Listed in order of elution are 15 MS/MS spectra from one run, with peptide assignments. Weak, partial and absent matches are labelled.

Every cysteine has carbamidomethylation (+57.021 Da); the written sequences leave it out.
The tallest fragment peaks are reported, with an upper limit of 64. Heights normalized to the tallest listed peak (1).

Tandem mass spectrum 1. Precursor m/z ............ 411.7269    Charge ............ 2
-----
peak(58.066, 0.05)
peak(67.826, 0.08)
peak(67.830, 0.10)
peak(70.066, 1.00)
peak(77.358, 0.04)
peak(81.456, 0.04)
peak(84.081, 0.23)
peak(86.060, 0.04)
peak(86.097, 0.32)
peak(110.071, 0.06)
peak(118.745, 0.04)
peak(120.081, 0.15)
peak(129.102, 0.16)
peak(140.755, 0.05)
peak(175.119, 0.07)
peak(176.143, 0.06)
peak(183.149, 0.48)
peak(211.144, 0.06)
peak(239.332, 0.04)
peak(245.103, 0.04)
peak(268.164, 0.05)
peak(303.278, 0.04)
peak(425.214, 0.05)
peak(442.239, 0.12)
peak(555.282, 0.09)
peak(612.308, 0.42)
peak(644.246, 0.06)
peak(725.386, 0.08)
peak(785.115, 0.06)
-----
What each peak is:
70.066 immonium P
86.097 immonium L/I
175.119 y1
183.149 a2
211.144 b2
268.164 b3
555.282 y5
612.308 y6
Proposed sequence: LPGPADPR - 75%; or another sequence or form - 25%

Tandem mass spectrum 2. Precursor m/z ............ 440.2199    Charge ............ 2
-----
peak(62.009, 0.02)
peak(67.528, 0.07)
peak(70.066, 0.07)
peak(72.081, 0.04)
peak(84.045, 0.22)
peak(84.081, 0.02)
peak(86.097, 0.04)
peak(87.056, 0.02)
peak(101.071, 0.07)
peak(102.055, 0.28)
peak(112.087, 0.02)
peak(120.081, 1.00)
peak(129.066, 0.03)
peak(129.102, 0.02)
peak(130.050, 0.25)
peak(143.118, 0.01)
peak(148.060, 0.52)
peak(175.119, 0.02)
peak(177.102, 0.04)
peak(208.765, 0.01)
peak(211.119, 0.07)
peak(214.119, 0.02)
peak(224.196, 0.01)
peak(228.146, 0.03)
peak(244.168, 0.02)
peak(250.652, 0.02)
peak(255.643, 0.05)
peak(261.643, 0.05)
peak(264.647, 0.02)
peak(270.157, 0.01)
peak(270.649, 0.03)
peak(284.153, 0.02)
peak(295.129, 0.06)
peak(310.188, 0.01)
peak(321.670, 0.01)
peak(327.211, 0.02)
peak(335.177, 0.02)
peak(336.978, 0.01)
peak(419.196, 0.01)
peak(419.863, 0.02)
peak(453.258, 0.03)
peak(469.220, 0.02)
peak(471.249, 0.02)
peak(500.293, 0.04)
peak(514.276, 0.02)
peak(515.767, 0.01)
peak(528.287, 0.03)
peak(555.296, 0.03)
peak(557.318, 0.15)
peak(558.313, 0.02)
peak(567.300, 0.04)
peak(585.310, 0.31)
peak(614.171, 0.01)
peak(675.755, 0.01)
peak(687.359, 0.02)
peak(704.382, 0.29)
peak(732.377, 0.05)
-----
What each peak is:
72.081 immonium V
84.045 immonium E-H2O
87.056 immonium N
102.055 immonium E
112.087 immonium R-NH3
120.081 immonium F
130.050 y1-H2O
148.060 y1
211.119 b2-NH3
214.119 internal VN
228.146 b2
255.643 b5-H2O^2
264.647 b5^2
284.153 b6-H2O^2
295.129 y2
310.188 b3-NH3
327.211 b3
500.293 a5
528.287 b5
557.318 a6
567.300 b6-H2O
585.310 b6
704.382 a7
732.377 b7
Proposed sequence: ARVNSGFE - 98%
Modified residues: none
Molecular formula: C37H58N12O13
Mass error: +0.7 ppm
Matched intensity: 81%

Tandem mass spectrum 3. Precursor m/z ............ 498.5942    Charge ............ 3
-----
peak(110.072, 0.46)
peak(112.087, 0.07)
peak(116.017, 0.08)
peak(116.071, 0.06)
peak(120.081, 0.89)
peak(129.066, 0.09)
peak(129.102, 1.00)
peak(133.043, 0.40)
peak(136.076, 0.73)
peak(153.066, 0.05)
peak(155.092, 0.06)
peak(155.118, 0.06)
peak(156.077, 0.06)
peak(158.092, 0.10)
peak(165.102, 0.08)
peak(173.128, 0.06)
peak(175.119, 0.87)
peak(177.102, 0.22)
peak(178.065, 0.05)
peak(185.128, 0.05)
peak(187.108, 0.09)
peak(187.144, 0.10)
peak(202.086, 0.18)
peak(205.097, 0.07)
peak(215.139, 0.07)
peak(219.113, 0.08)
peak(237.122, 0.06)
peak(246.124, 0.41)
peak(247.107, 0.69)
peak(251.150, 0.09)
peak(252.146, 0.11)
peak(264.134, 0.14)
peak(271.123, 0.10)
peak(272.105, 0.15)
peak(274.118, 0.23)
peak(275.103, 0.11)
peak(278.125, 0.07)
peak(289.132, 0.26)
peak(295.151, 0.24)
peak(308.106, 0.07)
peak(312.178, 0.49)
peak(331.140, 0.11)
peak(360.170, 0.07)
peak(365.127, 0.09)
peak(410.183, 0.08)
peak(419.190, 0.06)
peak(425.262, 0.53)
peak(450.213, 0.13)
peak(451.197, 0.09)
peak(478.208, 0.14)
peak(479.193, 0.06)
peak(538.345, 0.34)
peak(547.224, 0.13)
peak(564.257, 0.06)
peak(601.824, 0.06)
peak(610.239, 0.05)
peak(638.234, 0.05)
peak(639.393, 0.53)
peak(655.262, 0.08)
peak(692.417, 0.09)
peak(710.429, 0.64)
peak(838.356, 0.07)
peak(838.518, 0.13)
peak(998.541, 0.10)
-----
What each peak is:
110.072 immonium H
112.087 immonium R-NH3
120.081 immonium F
133.043 immonium C(cam)
136.076 immonium Y
158.092 y1-NH3
175.119 y1
177.102 internal GF-CO
187.144 internal TL-CO
205.097 internal GF
215.139 internal TL
251.150 internal IH
264.134 a2
274.118 b2-H2O
275.103 b2-NH3
289.132 internal CK
295.151 y2-NH3
308.106 internal FC
312.178 y2
331.140 b3-H2O
360.170 internal CKA
365.127 internal GFC
419.190 b7-H2O^2
425.262 y3
478.208 b4-H2O
479.193 b4-NH3
538.345 y4
601.824 y10^2
638.234 b5-H2O
639.393 y5
692.417 y6-H2O
710.429 y6
838.356 b7-NH3
838.518 y7
Proposed sequence: QYGFCKATLIHR - 99%
Modified residues: only the fixed ones
Molecular formula: C67H104N20O17S
Mass error: -0.1 ppm
Matched intensity: 66%

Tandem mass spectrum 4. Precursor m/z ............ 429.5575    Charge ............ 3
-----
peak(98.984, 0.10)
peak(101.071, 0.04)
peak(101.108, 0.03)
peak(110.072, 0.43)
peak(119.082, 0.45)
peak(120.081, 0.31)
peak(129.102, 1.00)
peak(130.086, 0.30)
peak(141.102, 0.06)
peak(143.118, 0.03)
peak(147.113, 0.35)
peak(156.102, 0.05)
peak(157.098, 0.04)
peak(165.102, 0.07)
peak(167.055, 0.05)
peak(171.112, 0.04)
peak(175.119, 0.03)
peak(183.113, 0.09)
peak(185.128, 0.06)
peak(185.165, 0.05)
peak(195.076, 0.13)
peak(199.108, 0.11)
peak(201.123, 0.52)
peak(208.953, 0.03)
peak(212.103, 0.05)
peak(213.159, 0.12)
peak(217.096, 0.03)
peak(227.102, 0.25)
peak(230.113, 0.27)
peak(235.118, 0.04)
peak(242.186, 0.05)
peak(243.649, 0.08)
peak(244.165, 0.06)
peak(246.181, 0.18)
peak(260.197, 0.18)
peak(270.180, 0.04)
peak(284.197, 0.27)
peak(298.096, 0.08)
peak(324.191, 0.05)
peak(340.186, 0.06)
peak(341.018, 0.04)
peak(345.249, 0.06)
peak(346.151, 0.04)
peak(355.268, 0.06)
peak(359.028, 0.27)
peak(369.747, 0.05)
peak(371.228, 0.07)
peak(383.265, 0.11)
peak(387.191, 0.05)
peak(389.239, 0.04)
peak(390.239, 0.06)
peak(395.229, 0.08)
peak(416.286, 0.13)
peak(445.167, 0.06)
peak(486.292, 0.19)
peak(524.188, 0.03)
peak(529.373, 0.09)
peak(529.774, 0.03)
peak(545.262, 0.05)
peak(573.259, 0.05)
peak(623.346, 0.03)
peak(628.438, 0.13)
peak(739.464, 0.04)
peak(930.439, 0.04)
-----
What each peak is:
101.108 immonium K
110.072 immonium H
120.081 immonium F
129.102 y1-H2O
130.086 y1-NH3
147.113 y1
201.123 a2
242.186 y2-H2O
243.649 y4^2
260.197 y2
340.186 b3-NH3
371.228 y3-H2O
389.239 y3
445.167 internal FCH
486.292 y4
524.188 internal CHPE
529.774 y8^2
573.259 internal KFCH
623.346 y5
930.439 y7
Proposed sequence: DLKFCHPELK - 99%
Modified residues: only the fixed ones
Molecular formula: C58H91N15O16S
Mass error: +1.4 ppm
Matched intensity: 48%

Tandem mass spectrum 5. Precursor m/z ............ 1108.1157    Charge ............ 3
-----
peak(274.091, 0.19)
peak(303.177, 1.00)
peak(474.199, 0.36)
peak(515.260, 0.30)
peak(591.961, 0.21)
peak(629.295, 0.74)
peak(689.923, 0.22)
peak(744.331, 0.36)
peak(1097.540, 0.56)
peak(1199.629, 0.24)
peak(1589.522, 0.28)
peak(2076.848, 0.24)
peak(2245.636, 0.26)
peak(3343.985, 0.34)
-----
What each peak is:
303.177 y2
474.199 internal PNFD
515.260 y4
744.331 y6
1097.540 y9
Proposed sequence: VPNFDQSDSDGDGVGDACDNCPQKDNPDQR - 60%; or another sequence or form - 40%

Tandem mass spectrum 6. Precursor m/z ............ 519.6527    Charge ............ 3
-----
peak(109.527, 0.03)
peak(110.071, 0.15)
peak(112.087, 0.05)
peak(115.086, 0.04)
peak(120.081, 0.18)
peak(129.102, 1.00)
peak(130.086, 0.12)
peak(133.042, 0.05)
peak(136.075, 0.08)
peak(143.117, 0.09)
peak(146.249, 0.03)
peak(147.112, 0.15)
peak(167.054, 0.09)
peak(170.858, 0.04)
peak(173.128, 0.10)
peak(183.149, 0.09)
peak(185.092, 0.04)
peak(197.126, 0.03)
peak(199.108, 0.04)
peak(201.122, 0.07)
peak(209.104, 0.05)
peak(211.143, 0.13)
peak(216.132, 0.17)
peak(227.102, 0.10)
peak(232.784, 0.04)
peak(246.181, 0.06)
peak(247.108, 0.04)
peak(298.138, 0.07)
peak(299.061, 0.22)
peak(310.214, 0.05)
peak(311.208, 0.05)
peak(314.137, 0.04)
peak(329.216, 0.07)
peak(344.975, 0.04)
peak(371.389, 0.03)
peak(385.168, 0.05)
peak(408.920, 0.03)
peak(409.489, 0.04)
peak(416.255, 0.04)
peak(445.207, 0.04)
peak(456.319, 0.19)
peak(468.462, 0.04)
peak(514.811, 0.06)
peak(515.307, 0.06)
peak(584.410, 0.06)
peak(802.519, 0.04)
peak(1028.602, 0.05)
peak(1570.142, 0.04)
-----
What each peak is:
120.081 immonium F
129.102 y1-H2O
130.086 y1-NH3
147.112 y1
173.128 a2
201.122 b2
246.181 y2
298.138 internal PEA
310.214 internal PLV
311.208 b3-H2O
329.216 b3
385.168 internal SPEA
445.207 internal PEAF
456.319 y4
514.811 y9^2
584.410 y5
802.519 y7
1028.602 y9
Proposed sequence: ISKISPEAFKPLVK - 99%
Modified residues: none
Molecular formula: C74H125N17O19
Mass error: +1.6 ppm
Matched intensity: 55%

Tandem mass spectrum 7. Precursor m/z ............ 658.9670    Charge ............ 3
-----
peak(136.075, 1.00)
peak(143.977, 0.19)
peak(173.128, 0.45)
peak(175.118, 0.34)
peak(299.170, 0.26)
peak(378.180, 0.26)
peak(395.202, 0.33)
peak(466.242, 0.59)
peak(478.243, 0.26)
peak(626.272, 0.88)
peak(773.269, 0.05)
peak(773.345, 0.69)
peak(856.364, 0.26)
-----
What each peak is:
136.075 immonium Y
175.118 y1
299.170 b3-H2O
378.180 y3-NH3
395.202 y3
466.242 y4
626.272 y5
773.345 y6
Proposed sequence: STKFSIYNNM[+15.9949]FCAGYR - 90%
Modified residues: oxidation on M10
Molecular formula: C87H127N23O26S2
Mass error: +1.4 ppm
Matched intensity: 78%

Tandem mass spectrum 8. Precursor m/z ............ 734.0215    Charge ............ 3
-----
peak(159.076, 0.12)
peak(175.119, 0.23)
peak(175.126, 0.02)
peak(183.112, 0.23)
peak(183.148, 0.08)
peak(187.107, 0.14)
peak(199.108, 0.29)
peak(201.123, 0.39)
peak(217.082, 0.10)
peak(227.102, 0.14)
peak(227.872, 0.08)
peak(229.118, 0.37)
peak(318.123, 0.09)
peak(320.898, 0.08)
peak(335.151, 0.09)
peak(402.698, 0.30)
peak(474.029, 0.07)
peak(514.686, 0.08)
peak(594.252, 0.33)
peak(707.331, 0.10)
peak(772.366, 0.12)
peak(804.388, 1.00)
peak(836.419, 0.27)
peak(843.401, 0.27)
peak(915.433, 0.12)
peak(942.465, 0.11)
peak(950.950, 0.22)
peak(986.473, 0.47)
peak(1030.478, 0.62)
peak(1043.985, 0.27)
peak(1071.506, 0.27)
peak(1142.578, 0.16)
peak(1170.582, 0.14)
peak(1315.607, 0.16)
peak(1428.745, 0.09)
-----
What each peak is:
175.119 y1
199.108 internal PE-CO
201.123 a2
227.102 internal PE
229.118 b2
318.123 y2-NH3
335.151 y2
402.698 y6^2
594.252 y4
707.331 y5
804.388 y6
836.419 y14^2
942.465 b10
950.950 y17^2
986.473 y18^2
1030.478 y8
1043.985 y19^2
1071.506 b11
1142.578 a12
1170.582 b12
1315.607 y11
Proposed sequence: LDAGGDLSRGEVPEPLCVCR - 99%
Modified residues: only the fixed ones
Molecular formula: C90H150N28O32S2
Mass error: +0.7 ppm
Matched intensity: 79%

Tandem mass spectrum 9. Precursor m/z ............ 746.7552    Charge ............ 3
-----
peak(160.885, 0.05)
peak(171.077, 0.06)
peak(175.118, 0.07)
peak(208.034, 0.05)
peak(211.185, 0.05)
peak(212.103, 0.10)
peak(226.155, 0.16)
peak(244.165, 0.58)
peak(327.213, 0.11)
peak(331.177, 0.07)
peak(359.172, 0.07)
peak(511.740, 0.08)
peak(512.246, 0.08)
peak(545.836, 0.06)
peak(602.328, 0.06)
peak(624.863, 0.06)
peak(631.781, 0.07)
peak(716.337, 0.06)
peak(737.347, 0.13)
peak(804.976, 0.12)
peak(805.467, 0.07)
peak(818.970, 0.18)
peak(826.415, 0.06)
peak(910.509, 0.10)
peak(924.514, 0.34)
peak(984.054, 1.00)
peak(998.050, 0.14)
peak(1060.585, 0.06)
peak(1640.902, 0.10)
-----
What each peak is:
212.103 internal PGG
226.155 y2-H2O
244.165 y2
327.213 b3
359.172 internal FPGG
602.328 y6
624.863 b12^2
805.467 b8-H2O
818.970 b15^2
924.514 b18^2
998.050 b19^2
Proposed sequence: VARPAQLSAPTRQLFPGGFPK - 90%
Modified residues: none
Molecular formula: C103H164N30O26
Mass error: +0.2 ppm
Matched intensity: 45%

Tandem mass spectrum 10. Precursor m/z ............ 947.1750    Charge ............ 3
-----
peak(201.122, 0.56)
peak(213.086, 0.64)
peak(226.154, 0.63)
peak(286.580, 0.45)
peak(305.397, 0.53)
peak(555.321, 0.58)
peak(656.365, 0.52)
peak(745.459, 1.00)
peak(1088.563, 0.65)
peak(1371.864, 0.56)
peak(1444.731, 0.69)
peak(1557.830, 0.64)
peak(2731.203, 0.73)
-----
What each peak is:
201.122 b2
213.086 internal PD
226.154 internal PK
555.321 b5
656.365 y11-H2O^2
745.459 y6
1088.563 y9
1444.731 y12
1557.830 y13
Proposed sequence: TVPKEISPDTTLLDLQNNDISELRK - 90%
Modified residues: none
Molecular formula: C122H207N33O44
Mass error: +2.0 ppm
Matched intensity: 72%

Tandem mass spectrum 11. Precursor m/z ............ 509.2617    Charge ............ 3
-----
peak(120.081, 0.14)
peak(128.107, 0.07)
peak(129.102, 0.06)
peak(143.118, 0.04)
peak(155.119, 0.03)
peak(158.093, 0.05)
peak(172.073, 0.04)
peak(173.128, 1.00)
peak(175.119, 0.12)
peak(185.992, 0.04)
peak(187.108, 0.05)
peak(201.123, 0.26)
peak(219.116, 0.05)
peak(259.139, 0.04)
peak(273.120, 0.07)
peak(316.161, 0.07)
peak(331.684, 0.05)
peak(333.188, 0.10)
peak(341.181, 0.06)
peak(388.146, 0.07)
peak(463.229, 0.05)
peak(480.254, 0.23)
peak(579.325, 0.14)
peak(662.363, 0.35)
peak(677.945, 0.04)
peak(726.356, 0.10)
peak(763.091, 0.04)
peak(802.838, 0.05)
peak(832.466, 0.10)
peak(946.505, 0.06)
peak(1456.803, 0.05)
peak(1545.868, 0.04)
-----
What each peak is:
120.081 immonium F
158.093 y1-NH3
172.073 internal NG
173.128 a2
175.119 y1
201.123 b2
259.139 y2-NH3
273.120 internal TNG
316.161 y3-NH3
333.188 y3
388.146 internal DTNG
463.229 y4-NH3
480.254 y4
579.325 y5
662.363 y6-CH4SO
726.356 y6
832.466 y8-CH4SO
946.505 y9-CH4SO
Proposed sequence: SIVDTNGIM[+15.9949]VFGTR - 90%
Modified residues: oxidation on M9
Molecular formula: C65H108N18O22S
Mass error: +1.7 ppm
Matched intensity: 81%

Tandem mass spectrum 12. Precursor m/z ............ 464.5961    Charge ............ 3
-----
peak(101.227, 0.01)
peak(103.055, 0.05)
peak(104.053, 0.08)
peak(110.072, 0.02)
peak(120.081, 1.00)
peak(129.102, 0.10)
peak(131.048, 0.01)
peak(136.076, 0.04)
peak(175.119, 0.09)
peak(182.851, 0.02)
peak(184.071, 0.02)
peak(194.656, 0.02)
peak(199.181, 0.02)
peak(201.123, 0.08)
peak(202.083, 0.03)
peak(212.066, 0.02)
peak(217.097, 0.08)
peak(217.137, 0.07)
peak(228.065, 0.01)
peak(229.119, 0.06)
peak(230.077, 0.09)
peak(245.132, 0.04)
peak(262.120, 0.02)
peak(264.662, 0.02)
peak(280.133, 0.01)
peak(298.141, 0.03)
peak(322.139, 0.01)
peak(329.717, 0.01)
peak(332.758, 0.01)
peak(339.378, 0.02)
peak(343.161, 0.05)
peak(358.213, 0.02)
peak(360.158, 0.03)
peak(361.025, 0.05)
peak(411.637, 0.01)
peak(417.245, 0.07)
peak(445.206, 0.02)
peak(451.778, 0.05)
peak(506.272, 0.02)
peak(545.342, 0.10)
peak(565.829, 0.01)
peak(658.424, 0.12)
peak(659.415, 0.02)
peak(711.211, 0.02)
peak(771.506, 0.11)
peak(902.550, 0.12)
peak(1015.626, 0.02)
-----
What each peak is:
104.053 immonium M
120.081 immonium F
175.119 y1
201.123 internal DI-CO
202.083 internal ND-CO
217.137 internal IM-CO
229.119 internal DI
230.077 internal ND
245.132 internal IM
262.120 b2
264.662 y4-NH3^2
329.717 y5^2
343.161 internal NDI
358.213 internal IML
360.158 internal DIM
417.245 y3
451.778 y7^2
545.342 y4
565.829 y9^2
658.424 y5
771.506 y6
902.550 y7
1015.626 y8
Proposed sequence: FNDIMLLKLER - 99%
Modified residues: none
Molecular formula: C63H106N16O17S
Mass error: +1.6 ppm
Matched intensity: 78%

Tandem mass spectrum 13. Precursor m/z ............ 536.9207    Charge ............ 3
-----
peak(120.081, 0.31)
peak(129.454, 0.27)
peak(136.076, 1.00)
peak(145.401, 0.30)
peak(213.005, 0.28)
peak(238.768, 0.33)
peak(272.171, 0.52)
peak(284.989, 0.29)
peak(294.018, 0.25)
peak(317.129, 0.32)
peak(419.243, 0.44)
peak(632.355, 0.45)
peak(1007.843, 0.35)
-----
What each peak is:
120.081 immonium F
136.076 immonium Y
272.171 y2
317.129 b3
419.243 y3
632.355 y5
Proposed sequence: CGVPDVGEYNVFPR - 90%
Modified residues: only the fixed ones
Molecular formula: C71H105N19O22S
Mass error: +0.0 ppm
Matched intensity: 59%

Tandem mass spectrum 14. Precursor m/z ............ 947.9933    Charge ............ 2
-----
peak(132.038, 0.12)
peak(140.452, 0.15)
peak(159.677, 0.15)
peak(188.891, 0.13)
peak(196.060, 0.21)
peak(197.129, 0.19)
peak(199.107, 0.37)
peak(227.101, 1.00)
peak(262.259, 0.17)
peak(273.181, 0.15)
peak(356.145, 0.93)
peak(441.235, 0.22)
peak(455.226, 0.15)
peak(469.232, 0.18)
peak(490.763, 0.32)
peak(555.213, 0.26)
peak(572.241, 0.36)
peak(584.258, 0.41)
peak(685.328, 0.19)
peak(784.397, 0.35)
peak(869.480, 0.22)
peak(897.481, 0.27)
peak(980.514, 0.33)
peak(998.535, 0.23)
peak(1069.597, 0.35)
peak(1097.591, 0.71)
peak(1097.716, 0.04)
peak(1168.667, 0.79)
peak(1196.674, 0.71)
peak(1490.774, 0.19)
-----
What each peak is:
197.129 internal VP
356.145 internal PEE
469.232 internal PEEI
490.763 b9-H2O^2
555.213 b5-NH3
572.241 b5
584.258 y5-H2O
685.328 b6
784.397 b7
897.481 b8
980.514 b9-H2O
998.535 b9
1069.597 a10
1097.591 b10
1168.667 a11
1196.674 b11
Proposed sequence: RGNEDIVITVVPEEIDP - 90%
Modified residues: none
Molecular formula: C82H135N21O30
Mass error: +1.9 ppm
Matched intensity: 67%

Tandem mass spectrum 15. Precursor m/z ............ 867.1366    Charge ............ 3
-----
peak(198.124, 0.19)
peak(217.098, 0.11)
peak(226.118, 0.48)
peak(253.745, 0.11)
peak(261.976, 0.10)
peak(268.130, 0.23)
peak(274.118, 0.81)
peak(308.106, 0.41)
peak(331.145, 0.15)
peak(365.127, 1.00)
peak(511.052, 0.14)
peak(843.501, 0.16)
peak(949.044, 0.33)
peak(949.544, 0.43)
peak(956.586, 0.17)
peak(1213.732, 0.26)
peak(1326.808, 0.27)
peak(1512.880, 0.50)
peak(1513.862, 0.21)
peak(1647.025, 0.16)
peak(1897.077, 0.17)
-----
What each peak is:
198.124 internal PQ-CO
226.118 internal PQ
308.106 b2
331.145 internal CGL
365.127 b3
843.501 y7
949.044 y18^2
949.544 y18^2 13C
956.586 y8
1213.732 y11
1326.808 y12
1512.880 y14
1897.077 y18
Proposed sequence: FCGLPQPSTVGELGTVLKNLELAR - 90%
Modified residues: only the fixed ones
Molecular formula: C115H191N31O35S
Mass error: +1.5 ppm
Matched intensity: 71%

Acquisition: Sample from Rattus rattus. Proteins were cut into peptides with trypsin. Spectrometer: Q Exactive HF.